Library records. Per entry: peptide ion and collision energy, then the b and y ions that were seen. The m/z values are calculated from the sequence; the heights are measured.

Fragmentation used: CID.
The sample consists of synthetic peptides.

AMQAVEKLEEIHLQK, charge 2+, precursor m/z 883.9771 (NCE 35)
275.1714 98 "y2"
331.1435 196 "b3"
379.6969 118 "b7++"
388.2554 333 "y3"
402.1806 333 "b4"
436.2390 59 "b8++"
448.7455 78 "y7++"
500.7602 98 "b9++"
501.2490 235 "b5"
505.2875 39 "y8++"
525.3143 666 "y4"
565.2816 59 "b10++"
569.3350 20 "y9++"
621.8235 196 "b11++"
630.2916 333 "b6"
633.8563 157 "y10++"
638.3984 588 "y5"
683.3904 235 "y11++"
690.3530 431 "b12++"
718.9090 313 "y12++"
746.8951 157 "b13++"
758.3865 235 "b7"
767.4410 607 "y6"
782.9383 235 "y13++"
810.9243 823 "b14++"
848.4586 627 "y14++"
871.4706 568 "b8"
896.4836 411 "y7"
1000.5132 392 "b9"
1009.5677 999 "y8"
1129.5558 529 "b10"
1137.6626 842 "y9"
1242.6399 862 "b11"
1266.7052 666 "y10"
1365.7737 392 "y11"
1379.6987 529 "b12"
1436.8108 118 "y12"
1492.7828 823 "b13"
1564.8694 78 "y13"

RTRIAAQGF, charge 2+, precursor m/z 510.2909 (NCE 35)
166.0863 539 "y1"
223.1077 574 "y2"
258.1561 103 "b2"
264.1743 57 "b4++"
299.6928 195 "b5++"
335.2114 368 "b6++"
351.1663 138 "y3"
381.7165 46 "y7++"
399.2407 999 "b7++"
414.2572 574 "b3"
422.2034 57 "y4"
427.7514 953 "b8++"
432.2403 23 "y8++"
493.2405 723 "y5"
527.3412 69 "b4"
598.3784 103 "b5"
606.3246 103 "y6"
669.4155 138 "b6"
762.4257 218 "y7"
797.4741 34 "b7"
854.4955 57 "b8"
863.4734 413 "y8"

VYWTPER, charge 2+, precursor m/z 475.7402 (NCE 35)
175.1190 51 "y1"
263.1390 339 "b2"
304.1616 102 "y2"
344.6743 51 "y5++"
401.2143 152 "y3"
426.2060 51 "y6++"
449.2183 135 "b3"
502.2620 305 "y4"
550.2660 85 "b4"
688.3413 999 "y5"
851.4046 17 "y6"

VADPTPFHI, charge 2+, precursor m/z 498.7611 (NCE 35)
171.1128 240 "b2"
269.1608 10 "y2"
286.1397 619 "b3"
307.6685 10 "y5++"
356.1949 230 "y6++"
383.1925 30 "b4"
413.7083 769 "y7++"
433.2138 100 "b8++"
449.2269 20 "y8++"
484.2402 100 "b5"
513.2820 170 "y4"
614.3297 40 "y5"
711.3824 999 "y6"
826.4094 759 "y7"
865.4203 20 "b8"
897.4465 70 "y8"

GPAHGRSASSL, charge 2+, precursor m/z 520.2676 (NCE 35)
155.0815 20 "b2"
219.1339 60 "y2"
226.1186 30 "b3"
288.6537 20 "b6++"
306.1660 30 "y3"
363.1775 190 "b4"
367.6883 140 "b8++"
377.2031 10 "y4"
407.7119 999 "y8++"
411.2043 340 "b9++"
420.1990 40 "b5"
443.2305 180 "y9++"
454.7203 519 "b10++"
464.2351 310 "y5"
491.7569 140 "y10++"
576.3001 50 "b6"
620.3362 50 "y6"
663.3322 20 "b7"
677.3577 739 "y7"
734.3693 110 "b8"
814.4166 300 "y8"
821.4012 50 "b9"
885.4537 140 "y9"
908.4333 10 "b10"

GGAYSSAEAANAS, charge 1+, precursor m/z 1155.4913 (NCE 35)
562.2467 20 "y6"
723.2944 40 "b8"
794.3315 110 "b9"
807.3479 20 "y9"
865.3687 290 "b10"
970.4113 50 "y10"
979.4116 200 "b11"
1050.4487 999 "b12"

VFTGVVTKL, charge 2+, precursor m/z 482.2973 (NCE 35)
247.1441 320 "b2"
260.1969 80 "y2"
348.1918 120 "b3"
361.2445 160 "y3"
416.7500 519 "b8++"
460.3130 240 "y4"
504.2816 400 "b5"
559.3813 40 "y5"
603.3501 160 "b6"
616.4028 200 "y6"
704.3978 160 "b7"
717.4505 999 "y7"
832.4927 440 "b8"

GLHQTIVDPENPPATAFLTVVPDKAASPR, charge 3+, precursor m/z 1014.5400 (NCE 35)
436.2303 20 "b4"
520.2984 10 "y10++"
537.2780 30 "b5"
629.3729 50 "y6"
650.3621 90 "b6"
651.3279 30 "b12++"
700.8984 10 "y13++"
749.4304 90 "b7"
821.4152 10 "b16++"
822.4594 10 "y16++"
841.4526 190 "y8"
864.4574 220 "b8"
870.9858 10 "y17++"
894.9494 20 "b17++"
919.5121 310 "y18++"
940.5211 110 "y9"
951.4915 60 "b18++"
961.5101 10 "b9"
976.5336 90 "y19++"
1002.0153 20 "b19++"
1039.5895 40 "y10"
1041.0549 30 "y20++"
1051.5494 20 "b20++"
1089.5813 999 "y21++"
1090.5527 230 "b10"
1101.0837 30 "b21++"
1140.6372 70 "y11"
1147.0947 300 "y22++"
1196.6290 340 "y23++"
1204.5957 70 "b11"
1207.1235 10 "b23++"
1253.7212 130 "y12"
1303.6948 130 "y25++"
1367.7241 50 "y26++"
1400.7897 30 "y13"
1471.8268 20 "y14"

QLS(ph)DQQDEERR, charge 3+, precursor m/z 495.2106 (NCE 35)
166.1137 140 "y2++"
175.1190 50 "y1"
230.6350 70 "y3++"
242.1499 30 "b2"
295.1562 120 "y4++"
352.6697 190 "y5++"
409.1483 140 "b3"
416.6990 260 "y6++"
460.2627 80 "y3"
480.7283 999 "y7++"
524.1752 60 "b4"
538.2418 180 "y8++"
589.3052 30 "y4"
621.7410 430 "y9++"
652.2338 20 "b5"
655.2565 70 "b10++"
678.2830 40 "y10++"
704.3322 20 "y5"
780.2924 20 "b6"